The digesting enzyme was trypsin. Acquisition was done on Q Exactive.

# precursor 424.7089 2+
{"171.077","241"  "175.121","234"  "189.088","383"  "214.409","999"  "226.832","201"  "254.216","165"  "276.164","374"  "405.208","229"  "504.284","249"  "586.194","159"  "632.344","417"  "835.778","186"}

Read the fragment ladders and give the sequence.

The neutral mass of the precursor (m/z 424.7089, 2+) is 847.403 Da.

y series, C-terminal end first, starting from the mass of water plus a proton (19.018):
y1 175.121: +156.103 = R
y2 276.164: +101.043 = T
y3 405.208: +129.044 = E
y4 504.284: +99.076 = V
y5 632.344: +128.060 = Q
Intact peptide (MH+) less the final y ion: 216.07 = perhaps D + T, or E + S (order unknown)

Reading, N- to C-terminus: [216.07 Da]QVETR (unresolved stretches are given as masses).

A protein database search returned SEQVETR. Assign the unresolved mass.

216.07: SE, 216.075 by calculation
The whole peptide comes to 847.404 Da, against 847.403 measured.

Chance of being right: 0.99
Labelled peaks: y1 175.121, a2 189.088, y2 276.164, y3 405.208, y4 504.284, y5 632.344